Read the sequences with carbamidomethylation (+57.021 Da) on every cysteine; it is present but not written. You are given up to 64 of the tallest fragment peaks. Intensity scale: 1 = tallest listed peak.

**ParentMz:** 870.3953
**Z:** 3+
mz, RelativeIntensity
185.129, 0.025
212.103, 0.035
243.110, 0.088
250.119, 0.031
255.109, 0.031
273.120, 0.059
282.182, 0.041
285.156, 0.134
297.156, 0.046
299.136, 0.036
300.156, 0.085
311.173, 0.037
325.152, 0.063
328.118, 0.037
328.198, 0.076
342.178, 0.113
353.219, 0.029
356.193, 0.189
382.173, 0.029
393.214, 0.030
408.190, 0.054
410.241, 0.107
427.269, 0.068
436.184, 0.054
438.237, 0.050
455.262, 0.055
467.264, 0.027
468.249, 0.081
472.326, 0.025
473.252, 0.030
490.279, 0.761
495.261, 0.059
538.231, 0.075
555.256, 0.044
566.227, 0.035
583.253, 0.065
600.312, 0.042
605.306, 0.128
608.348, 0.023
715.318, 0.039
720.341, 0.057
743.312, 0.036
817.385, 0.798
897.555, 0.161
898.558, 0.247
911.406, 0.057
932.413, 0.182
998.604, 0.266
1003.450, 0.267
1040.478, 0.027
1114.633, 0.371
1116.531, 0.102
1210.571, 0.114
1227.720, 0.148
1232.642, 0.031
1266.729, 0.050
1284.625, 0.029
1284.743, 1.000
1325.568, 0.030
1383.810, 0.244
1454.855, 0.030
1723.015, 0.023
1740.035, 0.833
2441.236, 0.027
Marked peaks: 255.11: b3-H2O; 273.12: b3; 282.18: PAL internal; 285.16: LGGG internal; 299.14: PNS internal; 300.16: LAD internal; 353.22: PALA internal; 408.19: a4; 436.18: b4; 468.25: PALAD internal; 473.25: y4-NH3; 490.28: y4; 555.26: a5; 566.23: b5-NH3; 583.25: b5; 605.31: y5; 817.39: y7; 932.41: y8; 1003.45: y9; 1116.53: y10; 1284.63: y12; 1325.57: b13
Putative peptide: GTNYFPNSLGGGCPALADPDDPAFR - probable, 90%
Modifications: only the fixed ones; Elemental formula: C114H165N31O38S; Monoisotopic mass: 2608.1653 Da; Source protein: Catalase (katE, A0ABY3ZCM1); Organism: Streptomyces rimosus; Measured neutral mass: 2608.164 Da; Stretches of unproven order: G1-N3, P6-C13, P14-A15, P19-D20, P22-R25

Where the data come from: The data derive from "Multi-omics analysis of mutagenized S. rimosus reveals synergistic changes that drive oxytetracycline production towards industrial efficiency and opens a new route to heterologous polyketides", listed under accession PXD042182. The sample under study is from Streptomyces rimosus subsp. rimosus. Sample details: material: cells. Digestion of the proteins employed trypsin. Tandem mass spectra were obtained on Q Exactive HF. Fragments with a clear isotope pattern were recalculated as singly charged ions.